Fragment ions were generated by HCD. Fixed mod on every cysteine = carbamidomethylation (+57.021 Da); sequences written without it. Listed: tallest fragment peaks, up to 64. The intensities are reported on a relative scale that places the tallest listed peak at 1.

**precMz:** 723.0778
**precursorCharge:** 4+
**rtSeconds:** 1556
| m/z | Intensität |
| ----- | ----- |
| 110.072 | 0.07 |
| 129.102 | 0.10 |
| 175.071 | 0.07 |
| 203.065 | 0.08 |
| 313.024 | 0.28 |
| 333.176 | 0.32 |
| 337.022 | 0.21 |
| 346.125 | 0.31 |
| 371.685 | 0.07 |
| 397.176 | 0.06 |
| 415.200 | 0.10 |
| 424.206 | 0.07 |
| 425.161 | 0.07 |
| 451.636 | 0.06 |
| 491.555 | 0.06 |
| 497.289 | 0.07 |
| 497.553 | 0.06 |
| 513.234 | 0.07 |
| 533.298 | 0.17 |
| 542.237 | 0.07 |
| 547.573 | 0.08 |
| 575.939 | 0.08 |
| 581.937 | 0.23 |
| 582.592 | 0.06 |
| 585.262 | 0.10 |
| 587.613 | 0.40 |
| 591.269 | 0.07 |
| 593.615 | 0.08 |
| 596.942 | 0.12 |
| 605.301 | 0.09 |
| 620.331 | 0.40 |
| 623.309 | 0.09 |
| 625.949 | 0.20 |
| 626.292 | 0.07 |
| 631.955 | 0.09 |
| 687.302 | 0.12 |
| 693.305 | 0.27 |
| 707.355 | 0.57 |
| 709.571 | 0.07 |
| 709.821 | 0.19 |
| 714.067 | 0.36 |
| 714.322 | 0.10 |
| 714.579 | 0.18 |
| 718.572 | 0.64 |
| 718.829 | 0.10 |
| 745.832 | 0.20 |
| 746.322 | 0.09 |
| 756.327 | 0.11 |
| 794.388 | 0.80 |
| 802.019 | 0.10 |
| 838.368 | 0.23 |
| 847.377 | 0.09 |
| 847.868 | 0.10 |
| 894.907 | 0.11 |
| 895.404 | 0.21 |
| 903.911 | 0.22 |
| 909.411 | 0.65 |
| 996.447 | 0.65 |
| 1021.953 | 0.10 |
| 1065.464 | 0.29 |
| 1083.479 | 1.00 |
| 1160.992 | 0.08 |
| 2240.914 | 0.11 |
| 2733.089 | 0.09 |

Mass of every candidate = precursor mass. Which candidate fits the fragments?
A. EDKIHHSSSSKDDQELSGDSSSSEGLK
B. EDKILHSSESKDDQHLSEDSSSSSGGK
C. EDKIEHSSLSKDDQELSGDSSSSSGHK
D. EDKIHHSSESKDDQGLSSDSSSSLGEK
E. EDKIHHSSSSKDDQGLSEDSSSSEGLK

The answer is D. b and y ions that find a matching peak: 11 for A, 1 for B, 1 for C, 18 for D and 11 for E.

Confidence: very high, 99%
Annotated peaks: 1083.479 (y11) | 794.388 (y8) | 909.411 (y9) | 996.447 (y10) | 718.572 (prec-H2O++++) | 707.355 (y7) | 620.331 (y6) | 333.176 (y3) | 1065.464 (y21++) | 838.368 (b15-H2O++) | 903.911 (b16++) | 895.404 (b16-NH3++) | 745.832 (b13-H2O++) | 533.298 (y5) | 756.327 (y22+++) | 894.907 (b16-H2O++) | 415.200 (b7-H2O++) | 718.829 (prec-NH3++++) | 802.019 (y23+++) | 1021.953 (y20++) | 129.102 (y1-H2O) | 847.377 (b15++) | 746.322 (b13-NH3++) | 631.955 (b17+++) | 623.309 (b5) | 605.301 (b5-H2O) | 203.065 (int. SD) | 110.072 (immonium H) | 542.237 (y11++) | 175.071 (int. SS) | 371.685 (b6-H2O++) | 424.206 (b7++)